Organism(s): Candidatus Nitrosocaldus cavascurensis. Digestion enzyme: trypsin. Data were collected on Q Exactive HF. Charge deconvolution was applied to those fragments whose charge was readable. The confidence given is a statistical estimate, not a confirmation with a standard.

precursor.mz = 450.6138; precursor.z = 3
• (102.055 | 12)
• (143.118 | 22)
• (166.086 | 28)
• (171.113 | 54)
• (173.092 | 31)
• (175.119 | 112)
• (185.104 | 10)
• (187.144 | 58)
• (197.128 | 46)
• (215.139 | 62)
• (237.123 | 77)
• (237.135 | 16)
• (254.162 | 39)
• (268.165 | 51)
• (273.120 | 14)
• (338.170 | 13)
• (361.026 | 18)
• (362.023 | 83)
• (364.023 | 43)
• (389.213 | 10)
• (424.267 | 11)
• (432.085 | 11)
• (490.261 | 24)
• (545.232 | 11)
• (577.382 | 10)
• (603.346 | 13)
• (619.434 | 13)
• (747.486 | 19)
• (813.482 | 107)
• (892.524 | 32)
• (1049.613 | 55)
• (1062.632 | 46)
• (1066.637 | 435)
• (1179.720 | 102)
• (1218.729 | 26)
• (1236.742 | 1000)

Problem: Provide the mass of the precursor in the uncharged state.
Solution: Evaluating 3 × (m/z − 1.00728) gives 1348.820 Da.

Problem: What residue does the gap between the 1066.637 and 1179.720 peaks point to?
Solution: The separation is 113.083, consistent with leucine or isoleucine (L/I) at residue mass 113.084.

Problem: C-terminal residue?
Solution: Arginine, R.

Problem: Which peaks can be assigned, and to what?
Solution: 175.12 = y1, 389.21 = y3, 490.26 = y4, 603.35 = y5, 813.48 = y7, 1066.64 = y9, 1179.72 = y10, 1236.74 = y11, 171.11 = b2, 747.49 = b7, 273.12 = y2-NH3, 237.12 = y4-NH3++, 1049.61 = y9-NH3, 1218.73 = y11-H2O, 143.12 = a2, 187.14 = int(LT-CO), 197.13 = int(LT-H2O), 215.14 = int(LT), 254.16 = int(PR), 268.17 = int(GLP), 424.27 = int(GLPR), 577.38 = int(PRPIL)

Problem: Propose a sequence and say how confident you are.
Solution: IGLPRPILTVDR, probability 99%

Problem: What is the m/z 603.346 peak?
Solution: Peak at m/z 603.346, assigned y5: the last 5 residues (LTVDR), charge 1+.

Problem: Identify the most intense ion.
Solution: Peak at m/z 1236.742, assigned y11: the last 11 residues (GLPRPILTVDR), charge 1+.

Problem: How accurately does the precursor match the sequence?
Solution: Theoretical m/z = 450.6136, thus error = +0.4 ppm.